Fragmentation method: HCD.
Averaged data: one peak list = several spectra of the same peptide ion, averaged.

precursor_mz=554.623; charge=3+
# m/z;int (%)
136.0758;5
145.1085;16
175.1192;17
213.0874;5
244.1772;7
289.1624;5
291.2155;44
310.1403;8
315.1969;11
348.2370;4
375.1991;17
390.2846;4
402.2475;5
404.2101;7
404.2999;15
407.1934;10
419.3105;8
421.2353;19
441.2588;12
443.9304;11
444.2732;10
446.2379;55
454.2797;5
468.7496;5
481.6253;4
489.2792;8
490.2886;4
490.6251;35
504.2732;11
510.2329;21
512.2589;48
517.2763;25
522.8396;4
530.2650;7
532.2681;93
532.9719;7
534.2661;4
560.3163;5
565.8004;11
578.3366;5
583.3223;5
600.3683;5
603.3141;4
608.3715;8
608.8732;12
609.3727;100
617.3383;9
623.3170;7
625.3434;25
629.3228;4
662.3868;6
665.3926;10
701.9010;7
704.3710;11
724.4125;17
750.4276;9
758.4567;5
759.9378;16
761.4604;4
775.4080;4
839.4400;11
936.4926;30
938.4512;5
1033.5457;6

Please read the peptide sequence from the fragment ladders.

Precursor record: m/z 554.623 | charge 3+ | neutral mass 1660.847 Da.

y-ion ladder, read starting at the C-terminus, from H2O plus a proton (19.018):
y1 175.1192: +156.1014 = R
y3 375.1991: +200.0799 = maybe A + E, or C + P; order not shown
y4 512.2589: +137.0598 = H
y5 625.3434: +113.0845 = L/I
y6 724.4125: +99.0691 = V
y7 839.4400: +115.0275 = D
y8 936.4926: +97.0526 = P
y9 1033.5457: +97.0531 = P
Beyond the last y ion, up to the whole peptide (MH+): 628.31 = a gap, not read here

b series, read from the N-terminus, starting from a proton (1.007):
b1 244.1772: +243.1699 = V with the terminal +144.10
b(n) 404.2101: +160.0329 = maybe C + G; order not shown
b(n) 532.2681: +128.0580 = Q
b(n) 629.3228: +97.0547 = P
b(n) 938.4512: +309.1284 = a gap, not read here

Combined: (+144.10)-V(160.0329 Da)QPPPDVLH(200.0799 Da)R. These steps give only the mass of each gap. Read L as L or I.

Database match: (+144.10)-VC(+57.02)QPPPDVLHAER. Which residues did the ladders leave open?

The gap of 160.0329 is C(+57.02), calculated 160.031.
The gap of 200.0799 is AE, calculated 200.080.
Calculated mass 1660.848 Da; observed 1660.847 Da.

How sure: 99%
Peaks accounted for: 532.2681 b3 | 512.2589 y4 | 936.4926 y8 | 625.3434 y5 | 517.2763 y9^2 | 375.1991 y3 | 724.4125 y6 | 175.1192 y1 | 145.1085 intact tag | 504.2732 a3 | 565.8004 y10^2 | 839.4400 y7 | 407.1934 internal PPPD | 310.1403 internal PPD | 404.2101 b2 | 244.1772 b1 | 1033.5457 y9 | 468.7496 y8^2 | 938.4512 b7 | 629.3228 b4